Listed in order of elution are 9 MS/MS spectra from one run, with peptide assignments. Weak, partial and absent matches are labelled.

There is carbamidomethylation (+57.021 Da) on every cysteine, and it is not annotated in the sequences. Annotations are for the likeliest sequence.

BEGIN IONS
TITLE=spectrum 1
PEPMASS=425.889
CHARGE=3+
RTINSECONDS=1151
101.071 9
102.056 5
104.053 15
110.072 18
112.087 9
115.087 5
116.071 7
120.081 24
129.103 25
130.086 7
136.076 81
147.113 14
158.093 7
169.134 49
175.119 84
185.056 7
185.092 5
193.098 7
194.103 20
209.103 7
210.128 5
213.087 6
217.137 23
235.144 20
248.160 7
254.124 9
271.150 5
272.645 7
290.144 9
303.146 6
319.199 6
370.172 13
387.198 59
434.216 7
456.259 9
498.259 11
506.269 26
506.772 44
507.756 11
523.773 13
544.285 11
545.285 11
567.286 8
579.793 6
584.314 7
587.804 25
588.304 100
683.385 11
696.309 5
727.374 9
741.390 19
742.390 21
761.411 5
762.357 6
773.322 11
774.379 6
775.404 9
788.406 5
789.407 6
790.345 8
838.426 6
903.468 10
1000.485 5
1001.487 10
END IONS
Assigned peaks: 147.113 is y1 | 248.160 is y2 | 319.199 is y3 | 456.259 is y4 | 584.314 is y5 | 683.385 is y6 | 903.468 is y8 | 129.103 is y1-H2O | 130.086 is y1-NH3 | 116.071 is y2-NH3++ | 567.286 is y5-NH3 | 507.756 is y9-NH3++ | 217.137 is a2 | 101.071 is Q immonium | 104.053 is M immonium | 110.072 is H immonium | 136.076 is Y immonium
Interpretation: LMQGYVQHATK - 0.98

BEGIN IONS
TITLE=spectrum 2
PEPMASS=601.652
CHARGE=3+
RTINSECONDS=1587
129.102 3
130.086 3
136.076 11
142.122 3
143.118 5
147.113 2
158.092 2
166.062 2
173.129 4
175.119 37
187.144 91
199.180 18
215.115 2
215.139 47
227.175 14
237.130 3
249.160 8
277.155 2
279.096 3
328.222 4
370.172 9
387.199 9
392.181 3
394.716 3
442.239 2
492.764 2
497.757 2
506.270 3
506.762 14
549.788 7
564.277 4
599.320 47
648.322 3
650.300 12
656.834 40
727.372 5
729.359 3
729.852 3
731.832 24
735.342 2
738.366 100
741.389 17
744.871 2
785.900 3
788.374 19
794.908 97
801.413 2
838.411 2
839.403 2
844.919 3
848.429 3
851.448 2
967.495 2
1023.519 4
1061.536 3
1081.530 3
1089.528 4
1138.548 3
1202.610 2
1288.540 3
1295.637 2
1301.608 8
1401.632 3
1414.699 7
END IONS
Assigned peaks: 175.119 is y1 | 387.199 is y3 | 741.389 is y7 | 492.764 is y9++ | 549.788 is y10++ | 599.320 is y11++ | 656.834 is y12++ | 738.366 is y13++ | 794.908 is y14++ | 851.448 is y15++ | 215.139 is b2 | 328.222 is b3 | 158.092 is y1-NH3 | 370.172 is y3-NH3 | 967.495 is y9-NH3 | 1081.530 is y10-NH3 | 1295.637 is y12-NH3 | 648.322 is y12-NH3++ | 729.359 is y13-H2O++ | 729.852 is y13-NH3++ | 785.900 is y14-H2O++ | 801.413 is b7-H2O | 187.144 is a2 | 199.180 is internal-LI-CO | 227.175 is internal-LI | 249.160 is internal-IY-CO | 277.155 is internal-IY | 279.096 is internal-YD | 392.181 is internal-IYD | 136.076 is Y immonium
Interpretation: TLIYDVNSRPSGIPDR - 0.75

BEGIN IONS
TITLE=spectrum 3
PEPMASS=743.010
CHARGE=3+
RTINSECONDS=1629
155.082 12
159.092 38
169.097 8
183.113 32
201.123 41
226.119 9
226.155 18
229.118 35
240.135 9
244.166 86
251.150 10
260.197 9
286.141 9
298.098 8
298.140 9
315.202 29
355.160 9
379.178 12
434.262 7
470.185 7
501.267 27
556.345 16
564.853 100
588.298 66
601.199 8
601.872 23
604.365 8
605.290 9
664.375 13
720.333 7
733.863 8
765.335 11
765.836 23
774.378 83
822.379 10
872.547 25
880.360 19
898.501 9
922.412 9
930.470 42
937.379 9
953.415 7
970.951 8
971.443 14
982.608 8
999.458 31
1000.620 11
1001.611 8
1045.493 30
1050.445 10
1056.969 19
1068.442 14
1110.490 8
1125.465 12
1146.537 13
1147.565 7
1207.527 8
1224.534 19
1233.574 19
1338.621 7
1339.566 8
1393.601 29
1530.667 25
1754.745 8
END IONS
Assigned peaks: 244.166 is y2 | 315.202 is y3 | 501.267 is y5 | 588.298 is y6 | 774.378 is y7 | 930.470 is y9 | 1045.493 is y10 | 1146.537 is y11 | 1233.574 is y12 | 1393.601 is y13 | 1530.667 is y14 | 765.836 is y14++ | 822.379 is y15++ | 922.412 is y17++ | 970.951 is y18++ | 999.458 is y19++ | 1056.969 is y20++ | 229.118 is b2 | 286.141 is b3 | 226.155 is y2-H2O | 379.178 is y7-NH3++ | 201.123 is a2 | 155.082 is internal-GP | 169.097 is internal-PA | 226.119 is internal-GPA | 251.150 is internal-IH | 298.098 is internal-HC | 298.140 is internal-PAE | 355.160 is internal-GPAE | 159.092 is W immonium
Interpretation: LDGPAEIHCSTN(deam)GVWSGEAPK picked at isotope +1 - 0.90

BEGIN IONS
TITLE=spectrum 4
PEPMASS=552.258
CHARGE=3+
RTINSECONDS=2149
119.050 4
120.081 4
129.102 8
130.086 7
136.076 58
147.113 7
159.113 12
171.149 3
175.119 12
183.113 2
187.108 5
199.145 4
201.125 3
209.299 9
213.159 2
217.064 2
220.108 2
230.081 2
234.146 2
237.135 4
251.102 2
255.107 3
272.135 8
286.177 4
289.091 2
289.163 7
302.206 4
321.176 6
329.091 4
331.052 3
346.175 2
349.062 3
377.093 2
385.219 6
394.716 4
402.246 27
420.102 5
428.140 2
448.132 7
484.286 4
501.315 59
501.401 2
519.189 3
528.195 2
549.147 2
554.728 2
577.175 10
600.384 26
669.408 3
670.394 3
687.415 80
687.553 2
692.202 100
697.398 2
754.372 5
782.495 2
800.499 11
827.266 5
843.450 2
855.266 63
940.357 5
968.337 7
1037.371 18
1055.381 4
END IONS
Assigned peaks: 175.119 is y1 | 289.163 is y2 | 402.246 is y3 | 501.315 is y4 | 600.384 is y5 | 687.415 is y6 | 800.499 is y7 | 217.064 is b2 | 377.093 is b3 | 448.132 is b4 | 577.175 is b5 | 692.202 is b6 | 855.266 is b7 | 1055.381 is b9 | 272.135 is y2-NH3 | 385.219 is y3-NH3 | 484.286 is y4-NH3 | 669.408 is y6-H2O | 670.394 is y6-NH3 | 782.495 is y7-H2O | 1037.371 is b9-H2O | 827.266 is a7 | 159.113 is internal-SV-CO | 171.149 is internal-VV-CO | 183.113 is internal-LS-H2O | 187.108 is internal-SV | 199.145 is internal-VV | 201.125 is internal-LS | 213.159 is internal-VL | 286.177 is internal-SVV | 136.076 is Y immonium
Interpretation: M(ox)S(-h2o)CAEDYLSVVLNR - 0.80

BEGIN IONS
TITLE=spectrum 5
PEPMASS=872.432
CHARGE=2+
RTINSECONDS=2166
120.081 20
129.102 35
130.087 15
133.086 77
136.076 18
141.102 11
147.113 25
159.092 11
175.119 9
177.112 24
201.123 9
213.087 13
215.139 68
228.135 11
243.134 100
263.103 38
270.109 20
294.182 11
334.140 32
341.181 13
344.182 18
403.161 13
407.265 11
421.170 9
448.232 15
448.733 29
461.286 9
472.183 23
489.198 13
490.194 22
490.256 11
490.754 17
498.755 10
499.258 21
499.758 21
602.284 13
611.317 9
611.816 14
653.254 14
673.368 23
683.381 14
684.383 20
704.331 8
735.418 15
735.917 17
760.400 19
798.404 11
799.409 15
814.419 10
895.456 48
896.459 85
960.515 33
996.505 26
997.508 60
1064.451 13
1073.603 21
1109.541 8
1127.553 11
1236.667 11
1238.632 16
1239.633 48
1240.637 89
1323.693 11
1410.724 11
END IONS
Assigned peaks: 147.113 is y1 | 461.286 is y3 | 673.368 is y5 | 760.400 is y6 | 960.515 is y8 | 1073.603 is y9 | 1236.667 is y10 | 1323.693 is y11 | 1410.724 is y12 | 263.103 is b2 | 334.140 is b3 | 421.170 is b4 | 129.102 is y1-H2O | 130.087 is y1-NH3 | 403.161 is b4-H2O | 490.194 is b5-H2O | 653.254 is b6-H2O | 341.181 is internal-PDK | 136.076 is Y immonium | 159.092 is W immonium
Interpretation: (fo)-YAASSYLSLSPDKWK - 0.80

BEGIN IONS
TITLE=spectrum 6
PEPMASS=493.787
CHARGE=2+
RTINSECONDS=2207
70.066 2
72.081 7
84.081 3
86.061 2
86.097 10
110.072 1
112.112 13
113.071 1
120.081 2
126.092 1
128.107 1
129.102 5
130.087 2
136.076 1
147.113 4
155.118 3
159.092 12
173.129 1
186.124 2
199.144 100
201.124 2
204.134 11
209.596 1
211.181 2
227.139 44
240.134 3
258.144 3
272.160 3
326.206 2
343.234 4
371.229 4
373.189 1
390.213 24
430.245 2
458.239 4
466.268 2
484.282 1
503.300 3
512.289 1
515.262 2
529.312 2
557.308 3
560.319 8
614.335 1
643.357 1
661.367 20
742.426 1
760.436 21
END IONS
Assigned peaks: 147.113 is y1 | 204.134 is y2 | 390.213 is y3 | 503.300 is y4 | 560.319 is y5 | 661.367 is y6 | 760.436 is y7 | 227.139 is b2 | 326.206 is b3 | 484.282 is b5 | 129.102 is y1-H2O | 130.087 is y1-NH3 | 186.124 is y2-H2O | 373.189 is y3-NH3 | 643.357 is y6-H2O | 742.426 is y7-H2O | 466.268 is b5-H2O | 86.061 is a1 | 199.144 is a2 | 173.129 is internal-VT-CO | 201.124 is internal-VT | 240.134 is internal-VTG-H2O | 258.144 is internal-VTG | 272.160 is internal-TGL | 371.229 is internal-LVTG | 458.239 is internal-TGLW | 72.081 is V immonium | 84.081 is K-NH3 immonium | 86.097 is L/I immonium | 159.092 is W immonium
Interpretation: (+26)-SLVTGLWGK - 0.80

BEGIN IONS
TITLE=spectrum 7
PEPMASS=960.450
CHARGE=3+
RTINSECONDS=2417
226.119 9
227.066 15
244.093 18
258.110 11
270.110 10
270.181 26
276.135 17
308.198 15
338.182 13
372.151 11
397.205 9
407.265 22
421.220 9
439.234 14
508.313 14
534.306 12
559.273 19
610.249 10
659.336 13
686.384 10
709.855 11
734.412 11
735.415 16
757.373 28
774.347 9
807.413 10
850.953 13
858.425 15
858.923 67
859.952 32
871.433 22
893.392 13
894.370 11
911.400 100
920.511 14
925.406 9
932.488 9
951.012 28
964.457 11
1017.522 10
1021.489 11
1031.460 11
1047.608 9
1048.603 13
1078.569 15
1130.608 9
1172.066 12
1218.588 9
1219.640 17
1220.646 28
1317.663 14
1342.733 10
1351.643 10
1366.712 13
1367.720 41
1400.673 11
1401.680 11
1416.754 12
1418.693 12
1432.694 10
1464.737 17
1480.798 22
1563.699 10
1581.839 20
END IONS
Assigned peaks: 610.249 is b5 | 911.400 is b8 | 1218.588 is b11 | 1317.663 is b12 | 659.336 is b12++ | 1418.693 is b13 | 709.855 is b13++ | 871.433 is b16++ | 964.457 is b18++ | 1172.066 is b22++ | 244.093 is y2-H2O | 372.151 is y3-H2O | 893.392 is b8-H2O | 894.370 is b8-NH3 | 1400.673 is b13-H2O | 1401.680 is b13-NH3 | 308.198 is internal-PPL | 397.205 is internal-PDAL | 407.265 is internal-PPLV | 508.313 is internal-PPLVT
Interpretation: HKDDNPGFPPLVTPEPDALCAAFQEN - 0.90

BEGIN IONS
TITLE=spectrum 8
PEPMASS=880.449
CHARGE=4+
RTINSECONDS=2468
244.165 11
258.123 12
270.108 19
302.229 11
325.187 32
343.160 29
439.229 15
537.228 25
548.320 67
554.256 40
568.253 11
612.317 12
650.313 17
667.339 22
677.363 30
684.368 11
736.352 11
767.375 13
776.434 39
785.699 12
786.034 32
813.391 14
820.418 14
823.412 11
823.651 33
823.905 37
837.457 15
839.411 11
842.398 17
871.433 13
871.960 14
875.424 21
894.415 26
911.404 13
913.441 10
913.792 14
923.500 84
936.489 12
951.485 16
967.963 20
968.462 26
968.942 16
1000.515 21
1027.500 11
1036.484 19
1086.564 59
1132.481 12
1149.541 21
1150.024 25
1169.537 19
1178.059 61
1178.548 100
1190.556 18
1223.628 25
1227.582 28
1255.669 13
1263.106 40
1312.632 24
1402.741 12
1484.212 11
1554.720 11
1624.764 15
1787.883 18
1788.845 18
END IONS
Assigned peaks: 548.320 is y4 | 677.363 is y5 | 776.434 is y6 | 923.500 is y7 | 1086.564 is y8 | 1223.628 is y9 | 612.317 is y9++ | 1624.764 is y13 | 894.415 is y14++ | 967.963 is y15++ | 1036.484 is y16++ | 1149.541 is y18++ | 1178.059 is y19++ | 785.699 is y19+++ | 1227.582 is y20++ | 1263.106 is y21++ | 842.398 is y21+++ | 1312.632 is y22++ | 875.424 is y22+++ | 1027.500 is y16-H2O++ | 1169.537 is y19-NH3++ | 325.187 is internal-LPN | 343.160 is internal-LND | 439.229 is internal-PNLN | 554.256 is internal-PNLND | 667.339 is internal-PNLNDI | 786.034 is y19+++ isotope | 968.462 is y15++ isotope
Interpretation: LLPNLNDIVAVGPEHFYATNDHYFVEPYLR picked at isotope +2 - 0.95

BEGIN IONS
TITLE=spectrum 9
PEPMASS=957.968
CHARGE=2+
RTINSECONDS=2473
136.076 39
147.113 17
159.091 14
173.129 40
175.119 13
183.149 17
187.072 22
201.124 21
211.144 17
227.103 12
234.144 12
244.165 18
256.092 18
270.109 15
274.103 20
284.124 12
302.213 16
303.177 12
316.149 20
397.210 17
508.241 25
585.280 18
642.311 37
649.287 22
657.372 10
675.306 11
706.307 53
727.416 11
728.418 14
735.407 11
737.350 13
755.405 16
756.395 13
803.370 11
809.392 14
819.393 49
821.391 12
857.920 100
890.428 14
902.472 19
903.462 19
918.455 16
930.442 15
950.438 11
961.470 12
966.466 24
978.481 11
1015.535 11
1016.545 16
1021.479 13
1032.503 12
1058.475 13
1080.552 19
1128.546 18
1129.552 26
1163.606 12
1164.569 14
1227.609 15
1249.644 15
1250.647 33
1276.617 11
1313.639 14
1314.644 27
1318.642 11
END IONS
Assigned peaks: 147.113 is y1 | 649.287 is y5 | 706.307 is y6 | 819.393 is y7 | 966.466 is y8 | 1313.639 is y11 | 187.072 is b2 | 274.103 is b3 | 642.311 is y6-CH4SO | 1249.644 is y11-CH4SO | 256.092 is b3-H2O | 316.149 is internal-SLD | 1250.647 is y11-CH4SO isotope | 1314.644 is y11 isotope
Interpretation: GESLDVSFLFLGPM(ox)EEK picked at isotope +1 - 0.90 or GESLDVSFLFLGP(ox)MEEK picked at isotope +1 - 0.10

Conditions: The biological source of the sample is Ursus arctos arctos. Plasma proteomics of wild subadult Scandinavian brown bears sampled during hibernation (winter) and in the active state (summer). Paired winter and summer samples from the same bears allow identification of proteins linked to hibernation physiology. Recorded for this sample: material: blood plasma (EDTA); extract: 50K MWCO filter permeate. The protease used was trypsin. Fragment spectra were generated by HCD and measured on Q Exactive HF.